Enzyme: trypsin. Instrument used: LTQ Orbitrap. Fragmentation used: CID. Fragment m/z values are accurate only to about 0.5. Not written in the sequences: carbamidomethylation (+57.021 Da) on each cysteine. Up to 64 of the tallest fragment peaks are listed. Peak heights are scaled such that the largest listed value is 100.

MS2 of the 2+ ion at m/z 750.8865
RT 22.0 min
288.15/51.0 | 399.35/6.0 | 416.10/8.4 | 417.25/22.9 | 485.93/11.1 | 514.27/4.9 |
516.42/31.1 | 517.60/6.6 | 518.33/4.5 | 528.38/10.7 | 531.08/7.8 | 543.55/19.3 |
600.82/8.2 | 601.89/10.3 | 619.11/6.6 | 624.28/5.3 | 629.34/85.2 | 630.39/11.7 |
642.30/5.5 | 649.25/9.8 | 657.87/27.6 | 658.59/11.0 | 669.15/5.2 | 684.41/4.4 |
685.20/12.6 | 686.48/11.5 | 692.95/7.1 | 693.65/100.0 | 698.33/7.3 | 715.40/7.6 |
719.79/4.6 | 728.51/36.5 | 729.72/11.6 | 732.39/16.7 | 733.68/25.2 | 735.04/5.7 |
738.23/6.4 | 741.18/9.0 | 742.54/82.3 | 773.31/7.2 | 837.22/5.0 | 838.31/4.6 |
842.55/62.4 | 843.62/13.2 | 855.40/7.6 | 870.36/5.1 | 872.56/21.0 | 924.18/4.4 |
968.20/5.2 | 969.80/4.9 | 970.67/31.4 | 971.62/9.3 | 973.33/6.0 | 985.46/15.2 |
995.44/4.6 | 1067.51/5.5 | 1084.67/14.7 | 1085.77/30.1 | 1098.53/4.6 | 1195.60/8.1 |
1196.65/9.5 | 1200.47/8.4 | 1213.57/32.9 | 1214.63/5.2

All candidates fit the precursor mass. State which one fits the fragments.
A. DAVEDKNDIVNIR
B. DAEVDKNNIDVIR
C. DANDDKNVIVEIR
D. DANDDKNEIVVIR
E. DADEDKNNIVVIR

C: DANDDKNVIVEIR. Matching the b and y ions to the spectrum gives 10 for A, 10 for B, 21 for C, 15 for D and 6 for E.

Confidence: secure, 99%
Peak identities: y2 = 288.15, b4 = 416.10, y3 = 417.25, y8 2+ = 485.93, b5-NH3 = 514.27, y4 = 516.42, y4 isotope = 517.60, b5 = 531.08, y9 2+ = 543.55, y10 2+ = 600.82, y5 = 629.34, y5 isotope = 630.39, b6-NH3 = 642.30, y11 2+ = 657.87, y12 2+ = 693.65, y6 = 728.51, b7 = 773.31, y7 = 842.55, y7 isotope = 843.62, b8-NH3 = 855.40, b8 = 872.56, y8 = 970.67, y8 isotope = 971.62, b9 = 985.46, b10 = 1084.67, y9 = 1085.77, b11-H2O = 1195.60, b11-NH3 = 1196.65, y10 = 1200.47, b11 = 1213.57, b11 isotope = 1214.63